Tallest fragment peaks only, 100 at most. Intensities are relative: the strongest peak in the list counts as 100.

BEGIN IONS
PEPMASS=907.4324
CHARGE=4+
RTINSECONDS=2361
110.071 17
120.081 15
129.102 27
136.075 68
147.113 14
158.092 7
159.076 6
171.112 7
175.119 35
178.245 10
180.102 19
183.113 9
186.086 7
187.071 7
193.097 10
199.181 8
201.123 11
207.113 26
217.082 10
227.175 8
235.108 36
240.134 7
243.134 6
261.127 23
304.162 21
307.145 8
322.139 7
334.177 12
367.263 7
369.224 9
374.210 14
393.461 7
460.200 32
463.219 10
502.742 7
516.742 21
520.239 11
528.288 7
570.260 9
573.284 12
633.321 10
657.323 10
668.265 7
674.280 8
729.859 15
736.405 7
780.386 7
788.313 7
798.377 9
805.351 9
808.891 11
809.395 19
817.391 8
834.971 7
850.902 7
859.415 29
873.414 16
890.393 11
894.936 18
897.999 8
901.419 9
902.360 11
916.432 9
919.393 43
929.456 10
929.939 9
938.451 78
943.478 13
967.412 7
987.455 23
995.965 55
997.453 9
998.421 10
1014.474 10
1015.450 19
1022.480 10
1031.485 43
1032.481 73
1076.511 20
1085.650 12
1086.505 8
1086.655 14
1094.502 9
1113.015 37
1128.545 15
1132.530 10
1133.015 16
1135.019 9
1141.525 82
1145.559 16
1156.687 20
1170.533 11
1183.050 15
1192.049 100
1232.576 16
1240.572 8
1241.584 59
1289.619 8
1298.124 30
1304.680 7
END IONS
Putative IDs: {"YAVENNNNLLVTGYADSATGTPQRNQW[+15.9949]LSEER": "moderate, 65%", "YAVENNNNLLVTGYADSATGTP[+15.9949]QRNQWLSEER": "very low, 5%", "another sequence or form": "very low, 30%"}
Too few site-determining ions to place the modification firmly.
Precursor neutral mass: 3625.700 Da
Assignments under the best match:
m/z 136.075: imm. Y
m/z 158.092: y1-NH3
m/z 159.076: TG internal
m/z 171.112: AV internal
m/z 175.119: y1
m/z 183.113: VT-H2O internal
m/z 187.071: AD internal
m/z 199.181: LL-CO internal
m/z 201.123: VT internal
m/z 207.113: a2
m/z 217.082: SE internal
m/z 227.175: LL internal
m/z 235.108: b2
m/z 304.162: y2
m/z 322.139: TGY internal
m/z 334.177: b3
m/z 463.219: b4
m/z 520.239: y4
m/z 573.284: y14^3
m/z 633.321: y5
m/z 674.280: b6-NH3
m/z 729.859: y11^2
m/z 780.386: y12^2
m/z 805.351: b7
m/z 808.891: y13^2
m/z 809.395: y13^2+i
m/z 817.391: y6-H2O
m/z 850.902: y14-NH3^2
m/z 859.415: y14^2
m/z 894.936: y15^2
m/z 902.360: b8-NH3
m/z 919.393: b8
m/z 929.939: y16-NH3^2
m/z 938.451: y16^2
m/z 987.455: y17-NH3^2
m/z 995.965: y17^2
m/z 1014.474: b9-H2O
m/z 1015.450: b9-NH3
m/z 1022.480: y18-H2O^2
m/z 1031.485: y18^2
m/z 1032.481: b9
m/z 1113.015: y19^2
m/z 1132.530: y20-H2O^2
m/z 1133.015: y20-NH3^2
m/z 1141.525: y20^2
m/z 1145.559: b10
m/z 1183.050: y21-H2O^2
m/z 1192.049: y21^2
m/z 1232.576: y22-H2O^2
m/z 1241.584: y22^2
m/z 1289.619: y23-NH3^2
m/z 1298.124: y23^2

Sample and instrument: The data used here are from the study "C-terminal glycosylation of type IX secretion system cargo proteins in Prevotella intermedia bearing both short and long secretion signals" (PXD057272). The biological material was derived from Prevotella intermedia ATCC 25611 = DSM 20706. Experimental condition: strain: ATCC 25611; medium: brain-heart infusion and tryptic soy broth with hemin, vitamin K and cysteine; time: 24 h growth. The proteins underwent trypsin digestion. Analysis was carried out on Orbitrap Fusion Lumos.